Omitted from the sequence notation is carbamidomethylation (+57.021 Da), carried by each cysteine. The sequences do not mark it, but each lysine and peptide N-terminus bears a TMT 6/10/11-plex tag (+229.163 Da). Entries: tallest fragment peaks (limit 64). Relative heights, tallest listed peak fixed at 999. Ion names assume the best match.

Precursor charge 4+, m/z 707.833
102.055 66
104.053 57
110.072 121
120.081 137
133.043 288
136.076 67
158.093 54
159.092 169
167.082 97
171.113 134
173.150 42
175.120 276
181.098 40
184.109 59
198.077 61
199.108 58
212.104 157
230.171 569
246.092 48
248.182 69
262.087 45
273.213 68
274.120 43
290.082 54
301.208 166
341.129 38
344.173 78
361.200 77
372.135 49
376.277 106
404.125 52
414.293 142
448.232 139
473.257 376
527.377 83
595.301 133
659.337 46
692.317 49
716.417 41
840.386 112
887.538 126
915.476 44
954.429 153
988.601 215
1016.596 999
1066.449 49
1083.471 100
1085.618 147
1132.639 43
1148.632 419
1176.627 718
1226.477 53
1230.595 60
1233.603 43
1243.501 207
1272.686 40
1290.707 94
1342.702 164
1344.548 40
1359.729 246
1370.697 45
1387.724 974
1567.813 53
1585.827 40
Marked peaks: 175.120 (y1); 361.200 (y2); 448.232 (y3); 595.301 (y4); 840.386 (y6); 954.429 (y7); 1083.471 (y8); 1243.501 (y9); 1344.548 (y10); 301.208 (b1); 473.257 (b3); 659.337 (b4); 1016.596 (b5); 1176.627 (b6); 1387.724 (b8); 1585.827 (b10); 158.093 (y1-NH3); 344.173 (y2-NH3); 692.317 (y5-NH3); 1066.449 (y8-NH3); 1226.477 (y9-NH3); 1370.697 (b8-NH3); 1567.813 (b10-H2O); 273.213 (a1); 988.601 (a5); 1148.632 (a6); 1359.729 (a8); 171.113 (int. PT-CO); 181.098 (int. PT-H2O); 184.109 (int. PN-CO); 199.108 (int. PT); 212.104 (int. PN); 246.092 (int. NM); 262.087 (int. TC); 274.120 (int. SW); 290.082 (int. CE); 372.135 (int. CPN); 404.125 (int. CEN); 102.055 (immonium E); 104.053 (immonium M); 120.081 (immonium F); 133.043 (immonium C(cam)); 159.092 (immonium W); 230.171 (whole tag)
Peptide candidates: {"AGDWKCPNPTCENMNFSWR": "99%"}
PTMs: only the fixed ones; Chemical formula: C117[13C]8H184N32[15N]2O35S3; Monoisotopic mass: 2827.3035 Da; Backbone bonds with an ion: 15 of 18; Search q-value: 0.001; Protein: RNA-binding protein FUS (FUS, P35637); Residues: 423-441; Organism: Homo sapiens; Order not fixed by the main ion series: G2-D3, P7-N8, M14-N15

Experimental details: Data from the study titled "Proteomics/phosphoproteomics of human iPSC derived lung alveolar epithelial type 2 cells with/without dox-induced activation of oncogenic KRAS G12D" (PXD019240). The origin of the sample is Homo sapiens. The sample was digested using trypsin. The data come from Q Exactive HF-X. Fragments with a clear isotope pattern were recalculated as singly charged ions.